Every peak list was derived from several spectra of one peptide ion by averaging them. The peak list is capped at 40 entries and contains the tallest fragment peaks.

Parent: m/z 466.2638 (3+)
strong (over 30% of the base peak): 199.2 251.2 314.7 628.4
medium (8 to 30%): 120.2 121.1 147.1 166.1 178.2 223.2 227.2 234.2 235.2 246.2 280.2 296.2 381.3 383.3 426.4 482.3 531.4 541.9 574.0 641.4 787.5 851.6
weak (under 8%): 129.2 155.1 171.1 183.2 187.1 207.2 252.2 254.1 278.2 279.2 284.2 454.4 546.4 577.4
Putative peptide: LHPPTPLM[+15.9949]LPHK (almost certain, 99%)
Modifications: oxidation on M8; Molecular formula: C65H105N17O15S; Calculated mass: 1395.7697 Da; Bonds covered: 6 of 11; Order not shown by the fragments: L1-H2, P3-T5, P6-L7, M8-L9
Peak annotations: b2+ (251.2); y10+++ (383.3); y3+ (381.3); y7+ (851.6); y10++ (574.0); a2+ or b4++ (223.2); y1+ (147.1); y5+ (641.4); y7++ (426.4); y1-H2O+ (129.2); y2+ (284.2); b5+ (546.4)

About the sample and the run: Material from Zea mays was analysed. MS2 fragmentation method: HCD. Fragments were measured at unit resolution, so match them within 0.5 m/z.